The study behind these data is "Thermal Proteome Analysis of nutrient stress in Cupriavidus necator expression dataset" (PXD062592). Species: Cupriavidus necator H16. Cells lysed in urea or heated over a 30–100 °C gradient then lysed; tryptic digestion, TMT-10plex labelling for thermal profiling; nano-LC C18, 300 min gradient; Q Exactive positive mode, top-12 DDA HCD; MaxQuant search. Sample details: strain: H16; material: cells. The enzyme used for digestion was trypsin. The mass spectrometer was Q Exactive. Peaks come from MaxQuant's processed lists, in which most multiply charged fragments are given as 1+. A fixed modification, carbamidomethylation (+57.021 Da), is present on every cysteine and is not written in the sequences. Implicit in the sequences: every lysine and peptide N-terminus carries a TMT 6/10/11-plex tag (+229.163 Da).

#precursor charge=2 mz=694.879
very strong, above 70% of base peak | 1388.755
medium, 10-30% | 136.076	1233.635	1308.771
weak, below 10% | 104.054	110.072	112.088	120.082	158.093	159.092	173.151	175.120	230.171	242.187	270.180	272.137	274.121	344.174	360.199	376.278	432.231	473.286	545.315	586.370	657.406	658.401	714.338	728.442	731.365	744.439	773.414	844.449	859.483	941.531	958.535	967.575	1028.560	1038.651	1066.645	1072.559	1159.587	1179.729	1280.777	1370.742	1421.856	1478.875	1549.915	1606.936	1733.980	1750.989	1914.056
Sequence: SDILPWSWR [90%]
Modifications: only the fixed ones | Formula: C63[13C]4H98N15[15N]O16 | Explained intensity: 52% | Protein: Patatin-like phospholipase (H16_B1090, Q0K293) | Residues: 70-78 | Taxon: Cupriavidus necator
Explained peaks:
mz,ion
175.120,y_1+
731.365,y_5+
844.449,y_6+
1072.559,y_8+
432.231,b_2+
545.315,b_3+
658.401,b_4+
941.531,b_6+
1028.560,b_7+
158.093,y_1-NH3+
344.174,y_2-NH3+
714.338,y_5-NH3+
1388.755,p+
112.088,imm(R-NH3)
159.092,imm(W)
230.171,cleaved tag